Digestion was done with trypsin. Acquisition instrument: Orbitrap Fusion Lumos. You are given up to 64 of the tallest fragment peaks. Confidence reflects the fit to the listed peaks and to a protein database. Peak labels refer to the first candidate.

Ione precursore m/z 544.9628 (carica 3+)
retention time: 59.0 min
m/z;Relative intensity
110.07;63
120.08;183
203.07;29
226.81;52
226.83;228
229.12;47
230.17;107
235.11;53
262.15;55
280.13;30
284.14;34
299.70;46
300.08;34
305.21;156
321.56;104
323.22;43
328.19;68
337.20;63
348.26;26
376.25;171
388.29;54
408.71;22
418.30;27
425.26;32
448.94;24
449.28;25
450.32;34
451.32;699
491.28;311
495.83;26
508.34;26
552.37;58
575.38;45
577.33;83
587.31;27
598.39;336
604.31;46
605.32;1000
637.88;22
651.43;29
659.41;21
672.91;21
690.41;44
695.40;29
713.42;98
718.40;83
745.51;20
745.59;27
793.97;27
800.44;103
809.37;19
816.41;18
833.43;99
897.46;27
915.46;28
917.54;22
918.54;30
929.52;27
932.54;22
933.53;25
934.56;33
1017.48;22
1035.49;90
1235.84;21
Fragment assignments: y1 +K[TMTpro] 451.32, y2 +F 598.39, y2^2+ 299.70, y3 +D 713.42, y4 +S 800.44, b1 +[TMTpro]-A 376.25, b2 +D 491.28, b3 +N 605.32, b4 +L 718.40, b5 +D 833.43, b7 +SD 1035.49, y3-18 695.40, y5-18 897.46, b3-18 587.31, b5-17 816.41, b7-18 1017.48, a1 348.26, a3 577.33, a4 690.41, int(DS) 203.07, int(LD) 229.12, immonium F 120.08, cleaved tag 305.21
Rank 1: [TMTpro]-ADNLDSDFK[TMTpro]
How sure: almost certain, 99%
Modifications: a TMTpro tag on the N-terminus and a TMTpro tag on K9; Molecular formula: C59[13C]14H115N13[15N]4O24; Error: +0.8 ppm; Matched intensity: 68%; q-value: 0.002; Observed mass: 1631.867 Da; Peptide ends: one end was not made by the enzyme; Residues the ladder does not order: none